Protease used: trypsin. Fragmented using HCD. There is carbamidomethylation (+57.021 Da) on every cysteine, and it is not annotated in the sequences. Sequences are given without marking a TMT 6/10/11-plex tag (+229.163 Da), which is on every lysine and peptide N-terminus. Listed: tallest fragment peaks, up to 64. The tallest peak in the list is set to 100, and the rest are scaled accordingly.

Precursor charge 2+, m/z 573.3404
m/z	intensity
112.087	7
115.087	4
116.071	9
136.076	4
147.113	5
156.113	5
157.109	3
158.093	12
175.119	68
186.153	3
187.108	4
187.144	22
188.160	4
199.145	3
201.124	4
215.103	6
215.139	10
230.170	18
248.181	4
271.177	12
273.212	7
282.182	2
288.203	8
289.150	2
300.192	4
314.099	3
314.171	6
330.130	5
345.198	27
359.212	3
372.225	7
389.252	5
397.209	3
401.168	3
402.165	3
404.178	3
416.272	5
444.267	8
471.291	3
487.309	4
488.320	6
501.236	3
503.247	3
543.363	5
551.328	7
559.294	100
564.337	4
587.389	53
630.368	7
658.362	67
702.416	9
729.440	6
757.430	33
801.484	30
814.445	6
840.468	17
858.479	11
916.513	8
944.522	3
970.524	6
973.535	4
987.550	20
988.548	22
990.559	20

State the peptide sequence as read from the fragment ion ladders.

In neutral form, the 2+ precursor at m/z 573.3404 has a mass of 1144.666 Da.

y-ion series, C-terminus onward, starting at 19.018 (water plus a proton):
y1 175.119: +156.101 = R
y2 288.203: +113.084 = L/I
y3 389.252: +101.049 = T
y4 488.320: +99.068 = V
y5 587.389: +99.069 = V
y6 702.416: +115.027 = D
y7 801.484: +99.068 = V
From: last y ion; to: whole peptide (MH+); difference: 344.19 = D with the terminal +229.16

b ladder, read from the N-terminal end, beginning with a proton (1.007):
b1 345.198: +344.191 = D with the terminal +229.16
b2 444.267: +99.069 = V
b3 559.294: +115.027 = D
b4 658.362: +99.068 = V
b5 757.430: +99.068 = V
b6 858.479: +101.049 = T
MH+ minus water minus the last b ion: 269.18 = a gap consistent with L/I + R

So the match is DVDVVTIR, and its mass works out to 1144.665 Da. The masses do not tell L from I, so that choice is not read from the ladders.

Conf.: secure, 99%
Explained peaks:
559.29  b3
175.12  y1
658.36  b4
587.39  y5
757.43  b5
801.48  y7
345.20  b1
187.14  int(TI-CO)
230.17  tag ion
840.47  b6-H2O
158.09  y1-NH3
271.18  y2-NH3
858.48  b6
215.14  int(TI)
702.42  y6
444.27  b2
288.20  y2
112.09  imm R-NH3
372.23  y3-NH3
630.37  a4
215.10  int(VD)
314.17  int(VDV)
488.32  y4
729.44  a5
389.25  y3
416.27  a2
300.19  int(VVT)
201.12  int(VT)
187.11  int(VD-CO)
564.34  precursor-H2O²⁺
157.11  y1-H2O
471.29  y4-NH3
199.15  int(VV)
282.18  int(VVT-H2O)